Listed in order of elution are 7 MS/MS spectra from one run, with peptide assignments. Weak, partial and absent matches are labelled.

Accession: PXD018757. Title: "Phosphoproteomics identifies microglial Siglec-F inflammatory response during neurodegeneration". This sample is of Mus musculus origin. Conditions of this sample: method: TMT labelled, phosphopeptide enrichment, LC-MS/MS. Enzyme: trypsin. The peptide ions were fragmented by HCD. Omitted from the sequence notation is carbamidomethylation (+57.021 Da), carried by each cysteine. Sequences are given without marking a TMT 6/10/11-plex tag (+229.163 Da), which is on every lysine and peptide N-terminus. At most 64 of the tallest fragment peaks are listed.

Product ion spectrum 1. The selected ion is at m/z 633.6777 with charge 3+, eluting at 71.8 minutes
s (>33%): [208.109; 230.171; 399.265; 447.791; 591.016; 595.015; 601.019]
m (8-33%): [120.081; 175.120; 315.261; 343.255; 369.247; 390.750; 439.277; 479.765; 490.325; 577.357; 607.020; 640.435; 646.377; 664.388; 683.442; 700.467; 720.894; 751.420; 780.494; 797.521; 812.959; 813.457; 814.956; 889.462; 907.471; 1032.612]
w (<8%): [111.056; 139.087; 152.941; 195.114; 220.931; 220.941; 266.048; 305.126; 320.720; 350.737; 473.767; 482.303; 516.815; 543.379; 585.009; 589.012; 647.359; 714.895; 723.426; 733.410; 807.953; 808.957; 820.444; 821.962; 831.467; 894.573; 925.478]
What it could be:
1. LFSSSSS[Phospho]PPPAKR [0.95]
Organism: Mus musculus
Peak annotations: 120.081 (imm(F)); 175.120 (y(1)); 195.114 (int(PP)); 230.171 (cleaved tag); 315.261 (a(1)); 343.255 (b(1)); 350.737 (y(4)^2); 390.750 (y(5)-17^2); 399.265 (y(5)^2); 439.277 (y(6)-17^2); 447.791 (y(6)^2); 482.303 (y(7)-98^2); 490.325 (b(2)); 577.357 (b(3)); 601.019 (prec-98^3); 646.377 (b(4)-18); 664.388 (b(4)); 683.442 (y(4)-17); 700.467 (y(4)); 723.426 (a(5)); 733.410 (b(5)-18); 751.420 (b(5)); 780.494 (y(5)-17); 797.521 (y(5)); 820.444 (b(6)-18); 894.573 (y(6)); 907.471 (b(7)-98)

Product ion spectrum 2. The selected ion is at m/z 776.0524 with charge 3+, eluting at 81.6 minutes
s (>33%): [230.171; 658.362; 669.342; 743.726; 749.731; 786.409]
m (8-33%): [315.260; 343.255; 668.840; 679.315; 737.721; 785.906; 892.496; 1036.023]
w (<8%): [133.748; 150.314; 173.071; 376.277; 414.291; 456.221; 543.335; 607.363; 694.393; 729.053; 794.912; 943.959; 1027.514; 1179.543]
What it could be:
1. IAEDPSRDGPS[Phospho]PTSGSSK [0.75]
2. IAEDPS[Phospho]RDGPSPTSGSSK [0.15]
Organism: Mus musculus
Peak annotations, taking the likeliest candidate: 230.171 (cleaved tag); 315.260 (a(1)); 343.255 (b(1)); 376.277 (y(1)); 414.291 (b(2)); 456.221 (int(DPSR)); 543.335 (b(3)); 607.363 (y(4)); 658.362 (b(4)); 668.840 (b(11)-98^2); 694.393 (y(5)); 785.906 (y(14)-98^2); 892.496 (y(7))

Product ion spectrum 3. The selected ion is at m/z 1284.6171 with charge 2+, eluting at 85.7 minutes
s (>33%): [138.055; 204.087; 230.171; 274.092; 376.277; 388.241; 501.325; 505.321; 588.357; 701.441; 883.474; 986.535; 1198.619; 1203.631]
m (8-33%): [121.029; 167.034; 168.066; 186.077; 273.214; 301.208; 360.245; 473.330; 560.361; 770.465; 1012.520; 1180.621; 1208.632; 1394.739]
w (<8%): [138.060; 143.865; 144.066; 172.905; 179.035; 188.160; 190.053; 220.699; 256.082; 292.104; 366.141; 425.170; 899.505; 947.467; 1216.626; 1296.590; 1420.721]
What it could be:
1. ASLSPM[Oxidation]DEPVPDSES[Phospho]PVEK [0.95]
Organism: Mus musculus
Peak annotations: 230.171 (cleaved tag); 273.214 (a(1)); 301.208 (b(1)); 360.245 (a(2)); 376.277 (y(1)); 388.241 (b(2)); 473.330 (a(3)); 501.325 (b(3)); 505.321 (y(2)); 560.361 (a(4)); 588.357 (b(4)); 701.441 (y(4)); 770.465 (y(5)-98); 883.474 (b(7)-64); 899.505 (y(6)-98); 947.467 (b(7)); 986.535 (y(7)-98); 1012.520 (b(8)-64); 1198.619 (y(9)-98); 1208.632 (b(10)-64); 1296.590 (y(9)); 1394.739 (y(11)-98); 1420.721 (b(12)-64)

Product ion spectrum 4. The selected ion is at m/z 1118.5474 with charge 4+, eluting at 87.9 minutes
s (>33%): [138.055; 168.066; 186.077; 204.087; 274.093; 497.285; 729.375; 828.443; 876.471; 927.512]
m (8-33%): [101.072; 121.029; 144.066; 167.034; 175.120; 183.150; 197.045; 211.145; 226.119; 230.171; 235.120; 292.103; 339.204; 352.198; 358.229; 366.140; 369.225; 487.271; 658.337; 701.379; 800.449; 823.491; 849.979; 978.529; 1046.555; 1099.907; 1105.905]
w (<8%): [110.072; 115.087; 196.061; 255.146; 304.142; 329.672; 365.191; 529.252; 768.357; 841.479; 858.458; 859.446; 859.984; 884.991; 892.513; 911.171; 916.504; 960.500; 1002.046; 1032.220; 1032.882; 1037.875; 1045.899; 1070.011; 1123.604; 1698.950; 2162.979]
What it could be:
1. QENGAVVPLQAGDGEEGPAPQPHS[Phospho]PPSTKT[Phospho]PPANGAPPR [0.40]
2. QENGAVVPLQAGDGEEGPAPQPHS[Phospho]PPS[Phospho]TKTPPANGAPPR [0.30]
3. QENGAVVPLQAGDGEEGPAPQPHS[Phospho]PPST[Phospho]KTPPANGAPPR [0.20]
Organism: Mus musculus
Peak annotations, taking the likeliest candidate: 101.072 (imm(Q)); 110.072 (imm(H)); 175.120 (y(1)); 183.150 (int(PL-28)); 211.145 (int(PL)); 226.119 (int(PQ)); 230.171 (cleaved tag); 235.120 (int(PH)); 255.146 (y(2)-17); 339.204 (int(PLQ)); 352.198 (y(3)-17); 358.229 (b(1)); 369.225 (y(3)); 487.271 (b(2)); 497.285 (y(5)); 658.337 (b(4)); 701.379 (a(5)); 729.375 (b(5)); 800.449 (a(6)); 828.443 (b(6)); 849.979 (y(15)-98^2); 859.446 (y(9)-17); 876.471 (y(9)); 927.512 (b(7)); 1698.950 (y(15)-98)

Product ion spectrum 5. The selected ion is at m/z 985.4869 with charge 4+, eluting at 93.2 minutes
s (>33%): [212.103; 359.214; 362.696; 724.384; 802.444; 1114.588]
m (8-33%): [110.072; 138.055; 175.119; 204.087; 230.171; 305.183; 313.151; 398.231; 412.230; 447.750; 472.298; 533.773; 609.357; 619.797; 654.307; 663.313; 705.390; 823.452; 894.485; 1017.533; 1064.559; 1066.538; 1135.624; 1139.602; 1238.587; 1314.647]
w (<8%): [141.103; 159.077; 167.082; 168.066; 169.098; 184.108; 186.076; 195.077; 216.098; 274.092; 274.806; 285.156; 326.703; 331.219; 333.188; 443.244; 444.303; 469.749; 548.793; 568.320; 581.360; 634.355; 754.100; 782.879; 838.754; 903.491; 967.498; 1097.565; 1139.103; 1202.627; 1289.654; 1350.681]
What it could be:
1. EIHDVAGDGDSLGS[Phospho]PGPTRSPSLGNVPNTPASTISAR [0.80]
2. EIHDVAGDGDS[Phospho]LGSPGPTRSPSLGNVPNTPASTISAR [0.15]
Organism: Mus musculus
Peak annotations, taking the likeliest candidate: 110.072 (imm(H)); 141.103 (int(PA-28)); 159.077 (int(AS)); 169.098 (int(PA)); 175.119 (y(1)); 184.108 (int(PN-28)); 212.103 (int(PN)); 216.098 (int(NT)); 230.171 (cleaved tag); 285.156 (int(LGN)); 305.183 (b(3)^2); 313.151 (int(PNT)); 331.219 (a(1)); 333.188 (y(3)); 359.214 (b(1)); 362.696 (b(4)^2); 412.230 (b(5)^2); 443.244 (y(9)-18^2); 444.303 (a(2)); 447.750 (b(6)^2); 472.298 (b(2)); 533.773 (b(8)^2); 548.793 (y(11)-18^2); 581.360 (a(3)); 609.357 (b(3)); 619.797 (b(10)^2); 634.355 (y(6)); 654.307 (b(11)-18^2); 663.313 (b(11)^2); 705.390 (y(7)); 724.384 (b(4)); 782.879 (b(14)-98^2); 802.444 (y(8)); 823.452 (b(5)); 894.485 (b(6)); 903.491 (y(9)); 1017.533 (y(10)); 1066.538 (b(8)); 1097.565 (y(11)-17); 1114.588 (y(11)); 1139.103 (y(23)^2); 1139.602 (y(23)^2 M+1); 1238.587 (b(10)); 1314.647 (b(25)-98^2)

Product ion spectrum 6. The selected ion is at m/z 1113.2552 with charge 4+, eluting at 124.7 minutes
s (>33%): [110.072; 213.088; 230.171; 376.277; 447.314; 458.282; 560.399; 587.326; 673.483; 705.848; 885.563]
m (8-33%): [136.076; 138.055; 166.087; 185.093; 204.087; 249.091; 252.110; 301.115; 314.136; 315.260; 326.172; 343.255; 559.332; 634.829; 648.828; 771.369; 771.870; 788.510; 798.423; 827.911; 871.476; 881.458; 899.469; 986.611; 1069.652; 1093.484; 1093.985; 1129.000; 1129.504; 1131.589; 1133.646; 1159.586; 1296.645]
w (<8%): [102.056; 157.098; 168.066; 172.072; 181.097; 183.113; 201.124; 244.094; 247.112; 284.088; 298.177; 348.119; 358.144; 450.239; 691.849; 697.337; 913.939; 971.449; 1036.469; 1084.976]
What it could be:
1. IDEPNTPYHNMIGDDEDAYSDS[Phospho]EGNEVM[Oxidation]TPDILAK [0.35]
2. IDEPNTPYHNMIGDDEDAY[Phospho]SDSEGNEVM[Oxidation]TPDILAK [0.35]
3. IDEPNTPYHNMIGDDEDAYS[Phospho]DSEGNEVM[Oxidation]TPDILAK [0.30]
Peak annotations, taking the likeliest candidate: 102.056 (imm(E)); 110.072 (imm(H)); 136.076 (imm(Y)); 172.072 (int(GN)); 185.093 (int(PD-28)); 213.088 (int(PD)); 230.171 (cleaved tag); 244.094 (int(NE)); 247.112 (int(VM[Oxidation])); 249.091 (int(M[Oxidation]T)); 252.110 (int(HN)); 301.115 (int(EGN)); 314.136 (int(TPD)); 315.260 (a(1)); 326.172 (int(PDI)); 343.255 (b(1)); 376.277 (y(1)); 447.314 (y(2)); 458.282 (b(2)); 559.332 (a(3)); 560.399 (y(3)); 587.326 (b(3)); 648.828 (b(9)^2); 673.483 (y(4)); 697.337 (b(10)-17^2); 705.848 (b(10)^2); 771.369 (b(11)^2); 771.870 (b(11)^2 M+1); 788.510 (y(5)); 798.423 (b(5)); 827.911 (b(12)^2); 871.476 (a(6)); 881.458 (b(6)-18); 885.563 (y(6)); 899.469 (b(6)); 913.939 (b(14)^2); 971.449 (b(15)^2); 986.611 (y(7)); 1069.652 (y(8)-64); 1084.976 (b(17)-17^2); 1093.484 (b(17)^2); 1093.985 (b(17)^2 M+1); 1129.000 (b(18)^2); 1129.504 (b(18)^2 M+1); 1131.589 (a(8)); 1133.646 (y(8)); 1159.586 (b(8)); 1296.645 (b(9))

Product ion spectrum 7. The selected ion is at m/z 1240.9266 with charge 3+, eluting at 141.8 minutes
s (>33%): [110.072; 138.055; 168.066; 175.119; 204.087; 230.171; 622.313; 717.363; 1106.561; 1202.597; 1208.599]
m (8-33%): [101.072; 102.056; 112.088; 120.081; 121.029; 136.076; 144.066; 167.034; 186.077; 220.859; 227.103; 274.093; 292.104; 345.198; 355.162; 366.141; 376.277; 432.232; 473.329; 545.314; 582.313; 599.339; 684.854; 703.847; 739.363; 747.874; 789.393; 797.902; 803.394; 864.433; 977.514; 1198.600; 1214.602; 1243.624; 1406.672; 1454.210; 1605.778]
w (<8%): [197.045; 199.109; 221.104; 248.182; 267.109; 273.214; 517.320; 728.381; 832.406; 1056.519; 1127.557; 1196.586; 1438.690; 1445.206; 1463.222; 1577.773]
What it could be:
1. DSLGDFIEHYAQLGPSS[Phospho]PEQLAAGAEEGGGPRR [0.90]
2. DSLGDFIEHYAQLGPS[Phospho]SPEQLAAGAEEGGGPRR [0.10]
Organism: Mus musculus
Peak annotations, taking the likeliest candidate: 101.072 (imm(Q)); 102.056 (imm(E)); 110.072 (imm(H)); 112.088 (imm(R-17)); 120.081 (imm(F)); 136.076 (imm(Y)); 175.119 (y(1)); 199.109 (int(PE-28)); 227.103 (int(PE)); 230.171 (cleaved tag); 267.109 (int(EH)); 345.198 (b(1)); 355.162 (int(PEQ)); 432.232 (b(2)); 517.320 (a(3)); 545.314 (b(3)); 582.313 (y(6)-17); 599.339 (y(6)); 622.313 (b(9)^2); 684.854 (y(14)^2); 703.847 (b(10)^2); 717.363 (b(5)); 728.381 (y(7)); 739.363 (b(11)^2); 789.393 (y(16)-17^2); 797.902 (y(16)^2); 803.394 (b(12)^2); 832.406 (y(17)-98^2); 864.433 (b(6)); 977.514 (b(7)); 1056.519 (y(11)); 1106.561 (b(8)); 1127.557 (y(12)); 1243.624 (b(9)); 1406.672 (b(10)); 1577.773 (y(16)-17); 1605.778 (b(12))